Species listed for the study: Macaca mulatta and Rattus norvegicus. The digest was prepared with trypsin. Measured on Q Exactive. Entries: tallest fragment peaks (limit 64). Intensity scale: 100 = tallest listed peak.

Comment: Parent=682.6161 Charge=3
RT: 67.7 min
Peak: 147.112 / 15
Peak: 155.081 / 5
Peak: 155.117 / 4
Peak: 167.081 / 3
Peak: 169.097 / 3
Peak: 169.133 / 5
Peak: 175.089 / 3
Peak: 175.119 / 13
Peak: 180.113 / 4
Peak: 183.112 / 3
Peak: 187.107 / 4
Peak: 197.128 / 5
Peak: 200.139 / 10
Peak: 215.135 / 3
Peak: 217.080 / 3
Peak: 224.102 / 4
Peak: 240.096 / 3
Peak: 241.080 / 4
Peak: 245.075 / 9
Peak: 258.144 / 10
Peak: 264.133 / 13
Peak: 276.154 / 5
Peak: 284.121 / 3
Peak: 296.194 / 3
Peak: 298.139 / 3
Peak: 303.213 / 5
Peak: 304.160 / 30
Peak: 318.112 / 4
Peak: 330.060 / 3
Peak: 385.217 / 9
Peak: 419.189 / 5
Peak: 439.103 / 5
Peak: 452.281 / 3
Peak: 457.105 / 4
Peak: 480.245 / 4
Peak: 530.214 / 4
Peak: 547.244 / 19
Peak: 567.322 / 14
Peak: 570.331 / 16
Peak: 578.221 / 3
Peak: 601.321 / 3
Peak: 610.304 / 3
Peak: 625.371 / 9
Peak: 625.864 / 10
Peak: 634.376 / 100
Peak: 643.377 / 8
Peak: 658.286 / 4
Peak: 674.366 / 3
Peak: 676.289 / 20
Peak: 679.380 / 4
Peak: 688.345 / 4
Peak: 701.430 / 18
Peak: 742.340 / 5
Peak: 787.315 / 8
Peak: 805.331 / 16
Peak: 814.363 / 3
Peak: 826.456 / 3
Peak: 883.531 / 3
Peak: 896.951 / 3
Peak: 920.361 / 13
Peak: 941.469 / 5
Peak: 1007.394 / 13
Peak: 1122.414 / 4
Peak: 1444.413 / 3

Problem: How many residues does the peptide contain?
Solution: Residues: 17.

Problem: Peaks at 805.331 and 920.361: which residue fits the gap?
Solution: A difference of 115.030 is observed; it matches aspartate (D), residue mass 115.027.

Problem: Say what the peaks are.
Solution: y1 +R 175.119, y2 +E 304.160, y3 +D 419.189, y4 +Q 547.244, y5 +E 676.289, y6 +E 805.331, y7 +D 920.361, y8 +S 1007.394, y9 +D 1122.414, b2 +AK 200.139, y4-17 530.214, y5-18 658.286, y6-18 787.315, b2-17 183.112, b7-98 679.380, b9-98 941.469, int PVV 296.194, int PVVS(+79.97)D 578.221

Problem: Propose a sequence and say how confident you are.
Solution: AKPVVS(+79.97)DFDSDEEQDER
How sure: 99%